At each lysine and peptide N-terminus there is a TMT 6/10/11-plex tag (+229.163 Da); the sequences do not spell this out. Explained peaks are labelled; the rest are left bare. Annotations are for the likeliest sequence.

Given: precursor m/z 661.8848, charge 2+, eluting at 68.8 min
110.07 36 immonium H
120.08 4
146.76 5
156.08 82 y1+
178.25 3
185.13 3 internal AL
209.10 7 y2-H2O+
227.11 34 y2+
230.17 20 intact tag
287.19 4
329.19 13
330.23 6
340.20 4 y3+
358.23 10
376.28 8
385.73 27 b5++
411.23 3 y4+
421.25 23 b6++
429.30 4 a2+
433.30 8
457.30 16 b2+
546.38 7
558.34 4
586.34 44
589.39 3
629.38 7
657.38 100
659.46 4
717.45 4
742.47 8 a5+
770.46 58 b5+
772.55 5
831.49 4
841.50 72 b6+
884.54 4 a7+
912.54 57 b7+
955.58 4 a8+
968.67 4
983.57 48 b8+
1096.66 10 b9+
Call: ARALEAAALAH [likely]; or ARAELAAALAH [long shot]
Two adjacent residues could be the other way round.
Neutral mass: 1321.755 Da

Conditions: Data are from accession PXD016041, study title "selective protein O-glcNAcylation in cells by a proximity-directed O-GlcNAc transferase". Material from Homo sapiens was analysed. The proteins had been digested by trypsin. MS instrument: LTQ Orbitrap | fragmentation: HCD.